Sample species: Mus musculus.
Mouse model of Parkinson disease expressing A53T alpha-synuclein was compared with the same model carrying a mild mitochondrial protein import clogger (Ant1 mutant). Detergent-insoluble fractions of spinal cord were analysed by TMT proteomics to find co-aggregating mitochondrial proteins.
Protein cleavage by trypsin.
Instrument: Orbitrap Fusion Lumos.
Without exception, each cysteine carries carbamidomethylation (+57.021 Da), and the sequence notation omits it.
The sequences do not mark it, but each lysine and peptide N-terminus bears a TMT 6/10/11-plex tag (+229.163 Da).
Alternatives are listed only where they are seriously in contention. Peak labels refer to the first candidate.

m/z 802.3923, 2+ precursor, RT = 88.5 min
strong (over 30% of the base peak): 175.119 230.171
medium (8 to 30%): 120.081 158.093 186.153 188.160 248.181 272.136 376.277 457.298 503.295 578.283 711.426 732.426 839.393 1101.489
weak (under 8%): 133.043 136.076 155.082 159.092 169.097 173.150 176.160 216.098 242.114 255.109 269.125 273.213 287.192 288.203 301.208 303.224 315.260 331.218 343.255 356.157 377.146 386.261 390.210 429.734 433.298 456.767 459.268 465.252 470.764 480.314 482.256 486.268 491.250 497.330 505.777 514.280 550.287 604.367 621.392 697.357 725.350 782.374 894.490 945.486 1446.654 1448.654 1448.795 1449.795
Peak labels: 175.119 -> y1, 390.210 -> y3, 503.295 -> y4, 331.218 -> b1, 491.250 -> b2, 578.283 -> b3, 725.350 -> b4, 782.374 -> b5, 839.393 -> b6, 1101.489 -> b8, 158.093 -> y1-NH3, 272.136 -> y2-NH3, 486.268 -> y4-NH3, 303.224 -> a1, 550.287 -> a3, 697.357 -> a4, 377.146 -> int. GGFD, 120.081 -> Imm-F, 133.043 -> Imm-C(cam), 230.171 -> whole tag
Leading candidate: TCSFGGFDLTNR [near certain, 99%]
Theoretical neutral mass: 1602.7663 Da; Precursor error: +2.3 ppm; Bond coverage: 9 of 11; Protein match: SAM and SH3 domain-containing protein 1 (Sash1, P59808); Location: 398-409; Measured neutral mass: 1602.770 Da